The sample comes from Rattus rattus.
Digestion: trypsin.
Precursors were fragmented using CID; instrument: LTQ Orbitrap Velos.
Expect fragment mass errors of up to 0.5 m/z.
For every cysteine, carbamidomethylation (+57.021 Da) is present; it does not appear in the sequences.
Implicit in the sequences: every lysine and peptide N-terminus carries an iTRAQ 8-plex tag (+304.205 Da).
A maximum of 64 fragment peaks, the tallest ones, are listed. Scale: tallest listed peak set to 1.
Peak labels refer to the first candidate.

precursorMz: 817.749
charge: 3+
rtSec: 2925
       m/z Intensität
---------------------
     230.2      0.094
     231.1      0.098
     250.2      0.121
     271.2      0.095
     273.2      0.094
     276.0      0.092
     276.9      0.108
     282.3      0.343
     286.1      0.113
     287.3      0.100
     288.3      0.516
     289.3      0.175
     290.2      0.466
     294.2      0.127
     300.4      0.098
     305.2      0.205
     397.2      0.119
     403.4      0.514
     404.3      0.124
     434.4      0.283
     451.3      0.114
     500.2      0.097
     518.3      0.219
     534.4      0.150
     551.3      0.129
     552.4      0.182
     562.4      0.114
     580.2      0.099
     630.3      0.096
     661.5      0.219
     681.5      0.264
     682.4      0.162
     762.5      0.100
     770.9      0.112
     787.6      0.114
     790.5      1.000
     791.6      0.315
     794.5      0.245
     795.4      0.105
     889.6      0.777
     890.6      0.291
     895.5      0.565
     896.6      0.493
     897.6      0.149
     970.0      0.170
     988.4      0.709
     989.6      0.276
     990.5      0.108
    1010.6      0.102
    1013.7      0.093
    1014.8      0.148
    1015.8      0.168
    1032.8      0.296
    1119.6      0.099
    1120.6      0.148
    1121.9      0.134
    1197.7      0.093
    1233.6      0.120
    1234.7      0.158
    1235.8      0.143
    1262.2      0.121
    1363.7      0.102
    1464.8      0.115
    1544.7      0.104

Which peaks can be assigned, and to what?
- 273.2: y2-NH3
- 290.2: y2
- 403.4: y3
- 404.3: y3 isotope
- 434.4: b1
- 518.3: y4
- 534.4: a3
- 551.3: y9-H2O++
- 562.4: b3
- 661.5: b4
- 681.5: y5
- 762.5: a5
- 790.5: b5
- 791.6: b5 isotope
- 794.5: y6
- 795.4: y6 isotope
- 889.6: b6
- 890.6: b6 isotope
- 895.5: y7
- 1119.6: y9
- 1233.6: y10

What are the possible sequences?
EAGVEVVTENSHTLYDLDR (confident, 99%)

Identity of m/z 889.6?
The peak at m/z 889.6 is assigned to b6, which represents the first 6 residues (EAGVEV), charge 1+.

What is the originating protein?
Cryptochrome-2 (Cry2, Q923I8, Rattus norvegicus), residues 137 to 155.